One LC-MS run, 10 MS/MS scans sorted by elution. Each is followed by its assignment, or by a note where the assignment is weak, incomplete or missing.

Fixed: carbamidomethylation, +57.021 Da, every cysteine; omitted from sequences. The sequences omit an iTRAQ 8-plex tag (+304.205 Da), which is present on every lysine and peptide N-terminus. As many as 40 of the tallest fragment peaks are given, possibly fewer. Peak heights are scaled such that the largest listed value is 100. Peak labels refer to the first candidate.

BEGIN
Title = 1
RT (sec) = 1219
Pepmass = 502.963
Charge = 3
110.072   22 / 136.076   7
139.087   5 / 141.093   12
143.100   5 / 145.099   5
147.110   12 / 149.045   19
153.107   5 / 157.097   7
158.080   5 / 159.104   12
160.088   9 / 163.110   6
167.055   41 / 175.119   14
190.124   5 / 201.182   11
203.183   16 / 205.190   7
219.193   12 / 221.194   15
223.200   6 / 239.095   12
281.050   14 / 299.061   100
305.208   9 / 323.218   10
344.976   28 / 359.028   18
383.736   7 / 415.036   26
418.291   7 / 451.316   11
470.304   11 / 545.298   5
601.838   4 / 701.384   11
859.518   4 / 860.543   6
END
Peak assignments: no assignments
Putative peptide: no reliable match
Neutral mass: 1505.867 Da

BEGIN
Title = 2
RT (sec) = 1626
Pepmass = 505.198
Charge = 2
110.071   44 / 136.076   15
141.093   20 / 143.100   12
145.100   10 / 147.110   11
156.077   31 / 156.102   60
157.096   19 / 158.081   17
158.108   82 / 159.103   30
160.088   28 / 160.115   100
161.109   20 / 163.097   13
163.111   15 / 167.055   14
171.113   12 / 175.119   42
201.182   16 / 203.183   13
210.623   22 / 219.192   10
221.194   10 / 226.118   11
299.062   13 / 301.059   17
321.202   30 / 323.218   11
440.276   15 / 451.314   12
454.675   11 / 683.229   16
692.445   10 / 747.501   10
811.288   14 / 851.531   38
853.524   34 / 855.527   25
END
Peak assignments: no assignments
Putative peptide: unassigned
Neutral mass: 1008.381 Da

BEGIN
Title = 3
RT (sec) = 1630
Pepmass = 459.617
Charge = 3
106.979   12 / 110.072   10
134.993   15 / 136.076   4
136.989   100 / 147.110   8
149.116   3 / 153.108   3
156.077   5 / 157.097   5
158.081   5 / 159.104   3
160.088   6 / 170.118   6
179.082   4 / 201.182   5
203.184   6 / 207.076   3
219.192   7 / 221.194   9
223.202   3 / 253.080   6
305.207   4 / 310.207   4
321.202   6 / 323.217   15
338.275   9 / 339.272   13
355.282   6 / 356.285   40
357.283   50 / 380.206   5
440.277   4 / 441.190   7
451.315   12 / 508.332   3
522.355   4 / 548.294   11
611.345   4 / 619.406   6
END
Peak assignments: y3^2+ (310.207); y1 (451.315); y2 (522.355); b3 (548.294); y3 (619.406)
Putative peptide: GADPLPAK
Confidence: uncertain, 45%
Could also be: nothing close
Neutral mass: 1375.829 Da

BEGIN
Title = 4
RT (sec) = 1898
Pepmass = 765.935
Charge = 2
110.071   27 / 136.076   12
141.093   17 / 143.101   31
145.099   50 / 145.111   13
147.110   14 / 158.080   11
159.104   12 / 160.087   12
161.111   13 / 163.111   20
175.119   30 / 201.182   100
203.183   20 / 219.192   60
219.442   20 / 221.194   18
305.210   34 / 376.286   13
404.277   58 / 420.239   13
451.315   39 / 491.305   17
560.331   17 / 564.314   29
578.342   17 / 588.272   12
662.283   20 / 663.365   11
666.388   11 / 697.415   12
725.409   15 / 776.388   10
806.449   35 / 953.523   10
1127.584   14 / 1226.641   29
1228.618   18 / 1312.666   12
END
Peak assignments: cleaved tag (305.210); a1 (376.286); b1 (404.277); y1 (451.315); b2 (491.305); b3-18 (560.331); b3 (578.342); a4 (697.415); b4 (725.409); y4 (806.449); y5 (953.523); y7 (1127.584)
Putative peptide: VSSFPEEK
Confidence: favoured, 75%
Could also be: nothing close
Neutral mass: 1529.855 Da

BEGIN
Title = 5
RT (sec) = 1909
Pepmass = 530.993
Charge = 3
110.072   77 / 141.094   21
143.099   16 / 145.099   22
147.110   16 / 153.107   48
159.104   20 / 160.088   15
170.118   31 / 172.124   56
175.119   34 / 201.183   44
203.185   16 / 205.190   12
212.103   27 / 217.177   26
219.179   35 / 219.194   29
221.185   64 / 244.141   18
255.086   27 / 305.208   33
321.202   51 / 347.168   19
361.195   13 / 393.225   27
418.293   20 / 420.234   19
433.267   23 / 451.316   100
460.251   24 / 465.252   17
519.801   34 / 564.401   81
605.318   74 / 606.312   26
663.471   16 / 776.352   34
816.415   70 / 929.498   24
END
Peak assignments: no assignments
Putative peptide: no confident match
Neutral mass: 1589.957 Da

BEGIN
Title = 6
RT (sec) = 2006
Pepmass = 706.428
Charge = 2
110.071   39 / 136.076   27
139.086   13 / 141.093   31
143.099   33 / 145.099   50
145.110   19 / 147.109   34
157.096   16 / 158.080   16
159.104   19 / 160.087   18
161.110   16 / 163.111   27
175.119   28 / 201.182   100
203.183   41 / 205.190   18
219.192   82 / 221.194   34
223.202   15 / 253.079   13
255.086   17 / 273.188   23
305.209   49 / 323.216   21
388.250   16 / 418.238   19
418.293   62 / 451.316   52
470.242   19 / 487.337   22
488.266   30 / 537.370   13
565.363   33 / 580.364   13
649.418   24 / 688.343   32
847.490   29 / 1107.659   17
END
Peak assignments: no assignments
Putative peptide: unassigned
Neutral mass: 1410.841 Da

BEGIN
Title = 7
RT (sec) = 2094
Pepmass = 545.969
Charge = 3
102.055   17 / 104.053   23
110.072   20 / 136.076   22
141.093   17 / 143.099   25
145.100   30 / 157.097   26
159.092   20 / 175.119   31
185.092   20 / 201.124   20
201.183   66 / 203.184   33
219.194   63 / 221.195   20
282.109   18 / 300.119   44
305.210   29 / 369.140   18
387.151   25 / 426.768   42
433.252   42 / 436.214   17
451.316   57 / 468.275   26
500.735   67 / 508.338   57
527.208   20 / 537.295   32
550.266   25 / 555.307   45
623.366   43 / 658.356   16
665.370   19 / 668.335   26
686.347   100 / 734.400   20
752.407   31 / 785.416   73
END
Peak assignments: E immonium (102.055); M immonium (104.053); Y immonium (136.076); cleaved tag (305.210); y1 (451.316); b1 (468.275); y2 (508.338); b2-18 (537.295); b2 (555.307); y3 (623.366); a3 (658.356); b3-18 (668.335); b3 (686.347); y4-18 (734.400); y4 (752.407); b4 (785.416)
Putative peptide: YSMVVEDGK
Confidence: secure, 99%
Could also be: nothing close
Mods: only the fixed ones
Calculated monoisotopic mass: 1634.8799 Da
Bond coverage: 8 of 8
Protein: Peroxiredoxin-5 (C7M84_006671, A0A423TEB0)
Neutral mass: 1634.885 Da
Order not fixed by the main ion series: none

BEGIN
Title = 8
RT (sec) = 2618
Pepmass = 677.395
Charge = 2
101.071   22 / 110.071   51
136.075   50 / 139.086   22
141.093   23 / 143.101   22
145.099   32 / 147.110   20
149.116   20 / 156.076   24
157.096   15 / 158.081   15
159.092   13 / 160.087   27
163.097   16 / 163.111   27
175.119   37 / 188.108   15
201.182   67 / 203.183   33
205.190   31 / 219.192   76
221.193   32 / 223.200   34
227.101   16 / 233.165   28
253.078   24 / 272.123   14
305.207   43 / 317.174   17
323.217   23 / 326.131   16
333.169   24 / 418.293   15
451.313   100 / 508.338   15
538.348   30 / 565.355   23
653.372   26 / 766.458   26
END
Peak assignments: no assignments
Putative peptide: unidentified
Neutral mass: 1352.775 Da

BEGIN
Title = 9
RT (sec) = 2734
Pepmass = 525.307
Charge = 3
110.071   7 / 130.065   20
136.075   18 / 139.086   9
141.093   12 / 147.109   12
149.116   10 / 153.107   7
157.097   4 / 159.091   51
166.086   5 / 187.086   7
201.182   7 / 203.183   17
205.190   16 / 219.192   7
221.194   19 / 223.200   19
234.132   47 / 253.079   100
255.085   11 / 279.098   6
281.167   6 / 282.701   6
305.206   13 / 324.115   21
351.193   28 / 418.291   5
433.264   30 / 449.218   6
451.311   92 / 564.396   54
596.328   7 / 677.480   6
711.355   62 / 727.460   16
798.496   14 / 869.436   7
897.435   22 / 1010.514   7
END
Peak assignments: Y immonium (136.075); W immonium (159.091); y2^2+ (282.701); b1 (433.264); y1 (451.311); y2 (564.396); b2 (596.328); y3 (677.480); b3 (711.355); a4 (869.436); b4 (897.435); b5 (1010.514)
Putative peptide: QYDWLIK
Confidence: probable, 90%
Could also be: nothing close
Mods: only the fixed ones
Calculated monoisotopic mass: 1572.9125 Da
Bond coverage: 6 of 6
Neutral mass: 1572.899 Da
Order not fixed by the main ion series: none

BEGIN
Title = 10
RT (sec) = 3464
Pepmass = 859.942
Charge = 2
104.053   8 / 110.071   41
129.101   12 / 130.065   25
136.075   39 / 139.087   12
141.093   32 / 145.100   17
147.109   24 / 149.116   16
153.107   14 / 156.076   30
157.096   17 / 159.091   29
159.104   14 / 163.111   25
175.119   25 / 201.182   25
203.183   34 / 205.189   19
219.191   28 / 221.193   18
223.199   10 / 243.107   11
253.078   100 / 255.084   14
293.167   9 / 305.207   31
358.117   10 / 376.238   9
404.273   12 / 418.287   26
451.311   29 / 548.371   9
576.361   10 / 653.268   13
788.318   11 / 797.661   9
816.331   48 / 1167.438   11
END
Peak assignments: no assignments
Putative peptide: not identified
Neutral mass: 1717.869 Da

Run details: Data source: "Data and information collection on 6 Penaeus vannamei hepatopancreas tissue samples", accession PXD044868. The sample was taken from Penaeus vannamei. The sample: material: hepatopancreas; treatment: white spot syndrome virus infection; time: 12 h post infection. Protein digestion was performed with trypsin. Instrument used: Q Exactive HF.